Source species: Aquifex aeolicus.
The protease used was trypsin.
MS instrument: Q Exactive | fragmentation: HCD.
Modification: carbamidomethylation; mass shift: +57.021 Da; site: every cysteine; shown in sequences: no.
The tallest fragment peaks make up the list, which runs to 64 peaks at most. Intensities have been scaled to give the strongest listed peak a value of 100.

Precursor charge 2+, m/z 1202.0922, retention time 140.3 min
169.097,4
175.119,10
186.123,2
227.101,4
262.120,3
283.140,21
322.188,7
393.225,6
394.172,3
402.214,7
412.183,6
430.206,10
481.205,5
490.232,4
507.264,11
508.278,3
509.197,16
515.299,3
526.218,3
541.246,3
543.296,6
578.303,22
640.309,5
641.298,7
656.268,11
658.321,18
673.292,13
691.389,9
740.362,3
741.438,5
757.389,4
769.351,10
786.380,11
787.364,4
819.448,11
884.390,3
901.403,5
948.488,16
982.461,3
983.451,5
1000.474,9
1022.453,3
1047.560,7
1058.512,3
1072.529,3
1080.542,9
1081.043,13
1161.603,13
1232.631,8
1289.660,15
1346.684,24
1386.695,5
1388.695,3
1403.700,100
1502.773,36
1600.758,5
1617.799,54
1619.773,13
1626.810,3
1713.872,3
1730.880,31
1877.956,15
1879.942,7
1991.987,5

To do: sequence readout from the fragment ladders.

The precursor ion at m/z 1202.0922 carries charge 2+, so its neutral mass is 2402.170 Da.

Here is the y series, read from the C-terminus and starting from water plus a proton (19.018):
y1 175.119: +156.101 = R
y2 322.188: +147.069 = F
y3 393.225: +71.037 = A
y4 507.264: +114.039 = N
y5 578.303: +71.039 = A
y6 691.389: +113.086 = L/I
y7 819.448: +128.059 = Q
y8 948.488: +129.040 = E
y9 1047.560: +99.072 = V
y10 1161.603: +114.043 = N
y11 1232.631: +71.028 = A
y12 1289.660: +57.029 = G
y13 1346.684: +57.024 = G
y14 1403.700: +57.016 = G
y15 1502.773: +99.073 = V
y16 1617.799: +115.026 = D
y17 1730.880: +113.081 = L/I
y18 1877.956: +147.076 = F
y19 1991.987: +114.031 = N
Step from the last y ion to MH+: 411.19 = an open gap

b fragments, read from the N-terminus, starting with one proton (1.007):
b(n) 412.183: +411.176 = an open gap
b(n) 673.292: +261.109 = perhaps F + N (order unknown)
b(n) 786.380: +113.088 = L/I
b(n) 901.403: +115.023 = D
b(n) 1000.474: +99.071 = V

From these steps alone: <gap 411.176>NFLDVGGGANVEQLANAFR. Read L as L or I.

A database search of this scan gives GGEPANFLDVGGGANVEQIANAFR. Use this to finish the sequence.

- GGEPA: calculated 411.175, observed 411.176
Calculated mass 2402.161 Da; observed 2402.170 Da.

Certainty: 0.99
Explained peaks: 169.097 internal PA | 175.119 y1 | 227.101 internal EP | 262.120 internal NF | 283.140 internal PAN | 322.188 y2 | 393.225 y3 | 394.172 b5-18 | 412.183 b5 | 430.206 internal PANF | 490.232 internal NFLD | 507.264 y4 | 509.197 b6-17 | 543.296 internal PANFL | 578.303 y5 | 656.268 b7-17 | 658.321 internal PANFLD | 673.292 b7 | 691.389 y6 | 769.351 b8-17 | 786.380 b8 | 819.448 y7 | 901.403 b9 | 948.488 y8 | 982.461 b10-18 | 983.451 b10-17 | 1000.474 b10 | 1047.560 y9 | 1080.542 y21^2 | 1081.043 y21^2 isotope | 1161.603 y10 | 1232.631 y11 | 1289.660 y12 | 1346.684 y13 | 1403.700 y14 | 1502.773 y15 | 1600.758 y16-17 | 1617.799 y16 | 1713.872 y17-17 | 1730.880 y17 | 1877.956 y18 | 1991.987 y19